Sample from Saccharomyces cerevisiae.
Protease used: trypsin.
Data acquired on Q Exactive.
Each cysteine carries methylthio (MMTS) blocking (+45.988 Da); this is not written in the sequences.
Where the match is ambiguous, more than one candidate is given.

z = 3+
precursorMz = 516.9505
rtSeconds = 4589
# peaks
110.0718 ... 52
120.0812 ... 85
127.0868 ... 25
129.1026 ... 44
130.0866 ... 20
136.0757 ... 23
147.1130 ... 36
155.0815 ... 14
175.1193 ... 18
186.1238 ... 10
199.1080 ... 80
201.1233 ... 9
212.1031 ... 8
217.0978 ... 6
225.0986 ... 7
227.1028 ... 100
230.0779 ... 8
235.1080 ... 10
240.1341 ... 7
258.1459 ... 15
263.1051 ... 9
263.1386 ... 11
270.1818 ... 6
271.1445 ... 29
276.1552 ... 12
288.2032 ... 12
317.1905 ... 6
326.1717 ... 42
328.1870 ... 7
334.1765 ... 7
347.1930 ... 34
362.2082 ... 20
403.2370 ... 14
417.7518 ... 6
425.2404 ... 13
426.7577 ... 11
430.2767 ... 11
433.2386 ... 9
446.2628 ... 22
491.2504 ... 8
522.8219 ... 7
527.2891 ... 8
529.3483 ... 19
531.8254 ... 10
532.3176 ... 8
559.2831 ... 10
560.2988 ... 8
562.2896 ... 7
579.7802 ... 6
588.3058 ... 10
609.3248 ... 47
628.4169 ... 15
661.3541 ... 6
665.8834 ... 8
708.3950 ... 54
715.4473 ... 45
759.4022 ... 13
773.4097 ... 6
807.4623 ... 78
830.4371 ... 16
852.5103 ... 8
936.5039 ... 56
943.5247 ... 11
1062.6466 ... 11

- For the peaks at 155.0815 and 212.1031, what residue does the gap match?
  The match is glycine (G): gap 57.0216, residue mass 57.0215.

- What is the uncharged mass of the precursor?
  The expression (m/z − 1.00728) × 3 evaluates to 1547.830 Da.

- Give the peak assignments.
  110.0718: immonium H
127.0868: a2
155.0815: b2
175.1193: y1
212.1031: b3
317.1905: y3
417.7518: y8-H2O²⁺
426.7577: y8²⁺
430.2767: y4
522.8219: y10-H2O²⁺
529.3483: y5
531.8254: y10²⁺
628.4169: y6
715.4473: y7
852.5103: y8
1062.6466: y10

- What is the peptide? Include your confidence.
  GPGM[+15.9949]GAPLHSVVIAAR
P(correct): 0.99
Close rivals: none in contention

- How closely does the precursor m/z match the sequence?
  By calculation the m/z is 516.9487, which means an error of +3.5 ppm.